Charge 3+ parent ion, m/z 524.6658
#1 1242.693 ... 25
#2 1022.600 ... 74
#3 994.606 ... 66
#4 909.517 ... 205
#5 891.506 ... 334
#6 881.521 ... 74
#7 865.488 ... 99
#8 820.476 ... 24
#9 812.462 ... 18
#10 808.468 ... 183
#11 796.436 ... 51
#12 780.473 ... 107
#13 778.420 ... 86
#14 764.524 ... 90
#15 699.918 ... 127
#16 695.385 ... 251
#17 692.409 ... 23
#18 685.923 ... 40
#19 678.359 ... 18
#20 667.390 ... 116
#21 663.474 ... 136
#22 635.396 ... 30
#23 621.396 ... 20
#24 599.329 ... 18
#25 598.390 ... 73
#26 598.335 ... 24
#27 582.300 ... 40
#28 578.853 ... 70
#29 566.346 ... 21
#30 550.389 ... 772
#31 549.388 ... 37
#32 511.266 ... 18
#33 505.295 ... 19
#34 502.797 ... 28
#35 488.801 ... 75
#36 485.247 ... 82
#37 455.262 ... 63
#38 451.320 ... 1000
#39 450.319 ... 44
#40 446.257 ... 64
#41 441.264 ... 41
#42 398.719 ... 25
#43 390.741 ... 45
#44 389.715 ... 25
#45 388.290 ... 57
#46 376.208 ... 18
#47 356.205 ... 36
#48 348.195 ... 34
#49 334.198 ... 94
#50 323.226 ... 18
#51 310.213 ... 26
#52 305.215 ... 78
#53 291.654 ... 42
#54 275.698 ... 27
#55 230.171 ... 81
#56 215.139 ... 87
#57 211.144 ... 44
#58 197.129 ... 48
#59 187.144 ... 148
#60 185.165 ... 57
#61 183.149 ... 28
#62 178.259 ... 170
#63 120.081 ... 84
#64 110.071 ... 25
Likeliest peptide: AQREPLLTLVK[+304.2071]
Chance of being right: 0.99
Could also be: none close
Chemical formula: C65[13C]7H127N17[15N]2O19 | Monoisotopic mass: 1570.9731 Da | Intensity explained: 72% | Cleavages seen: 8 of 10 | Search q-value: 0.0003 | Protein: 26S proteasome non-ATPase regulatory subunit 2 (Psmd2, Q8VDM4) | Location: 179-189 | Organism: Mus musculus | Precursor neutral mass: 1570.976 Da
Assigned peaks: 183.149 (internal PL-CO), 187.144 (internal LT-CO), 197.129 (internal LT-H2O), 211.144 (internal PL), 215.139 (internal LT), 275.698 (y2++), 291.654 (b5++), 305.215 (tag ion), 348.195 (b6++), 356.205 (b3), 446.257 (b8-H2O++), 451.320 (y1), 455.262 (b8++), 485.247 (b4), 502.797 (b9-H2O++), 511.266 (internal QREP), 550.389 (y2), 582.300 (b5), 663.474 (y3), 667.390 (a6), 678.359 (b6-NH3), 695.385 (b6), 764.524 (y4), 780.473 (a7), 808.468 (b7), 881.521 (a8), 891.506 (b8-H2O), 909.517 (b8), 994.606 (a9), 1022.600 (b9)

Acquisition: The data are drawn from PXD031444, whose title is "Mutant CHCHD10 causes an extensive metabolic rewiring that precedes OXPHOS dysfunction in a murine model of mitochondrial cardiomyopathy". Source organism: Mus musculus. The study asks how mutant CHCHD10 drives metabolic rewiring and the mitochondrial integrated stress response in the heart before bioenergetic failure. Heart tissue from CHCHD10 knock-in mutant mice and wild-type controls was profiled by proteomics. Sample details: material: heart. Digestion enzyme: trypsin. The mass spectrometer used was Orbitrap Fusion Lumos, with HCD as the fragmentation method.